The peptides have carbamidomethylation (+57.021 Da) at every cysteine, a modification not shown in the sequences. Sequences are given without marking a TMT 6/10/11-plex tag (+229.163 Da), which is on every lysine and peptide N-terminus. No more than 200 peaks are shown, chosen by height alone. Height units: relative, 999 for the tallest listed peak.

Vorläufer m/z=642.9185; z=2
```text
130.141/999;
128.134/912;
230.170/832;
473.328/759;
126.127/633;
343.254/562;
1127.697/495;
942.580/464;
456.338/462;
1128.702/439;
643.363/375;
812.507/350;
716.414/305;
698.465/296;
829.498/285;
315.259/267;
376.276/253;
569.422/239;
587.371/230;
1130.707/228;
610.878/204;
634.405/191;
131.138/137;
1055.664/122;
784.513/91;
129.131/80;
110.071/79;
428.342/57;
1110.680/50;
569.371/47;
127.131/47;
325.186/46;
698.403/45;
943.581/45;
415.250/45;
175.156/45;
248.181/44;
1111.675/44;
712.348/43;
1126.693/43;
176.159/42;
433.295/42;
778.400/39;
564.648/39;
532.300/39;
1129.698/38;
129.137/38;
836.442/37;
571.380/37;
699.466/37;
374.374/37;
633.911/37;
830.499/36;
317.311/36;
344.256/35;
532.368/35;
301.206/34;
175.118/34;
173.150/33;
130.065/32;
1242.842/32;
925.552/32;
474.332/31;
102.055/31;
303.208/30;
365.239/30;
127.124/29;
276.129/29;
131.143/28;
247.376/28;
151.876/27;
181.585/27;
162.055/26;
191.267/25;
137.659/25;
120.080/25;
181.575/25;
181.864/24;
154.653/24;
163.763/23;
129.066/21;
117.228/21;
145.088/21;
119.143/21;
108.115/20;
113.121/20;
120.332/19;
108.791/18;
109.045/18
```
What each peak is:
376.276 y1
473.328 y2
587.371 y3
716.414 y4
829.498 y5
415.250 y5^2+
942.580 y6
343.254 b1
456.338 b2
569.422 b3
698.465 b4
812.507 b5
698.403 y4-H2O
925.552 y6-NH3
315.259 a1
428.342 a2
784.513 a5
633.911 precursor-H2O^2+
634.405 precursor-NH3^2+
102.055 Imm-E
230.170 tag ion
126.127 reporter
127.124 reporter
127.131 reporter
128.134 reporter
129.131 reporter
129.137 reporter
130.141 reporter
131.138 reporter
131.143 reporter
344.256 b1 isotope
474.332 y2 isotope
699.466 b4 isotope
830.499 y5 isotope
943.581 y6 isotope
Possible sequences:
- LLLENPK	0.50
- ILIENPK	0.50
Mass alone cannot separate the I and L versions.
Neutral mass: 1283.822 Da

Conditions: Organism: Felis catus. Proteins were cut into peptides with trypsin. Which instrument? Orbitrap Fusion Lumos.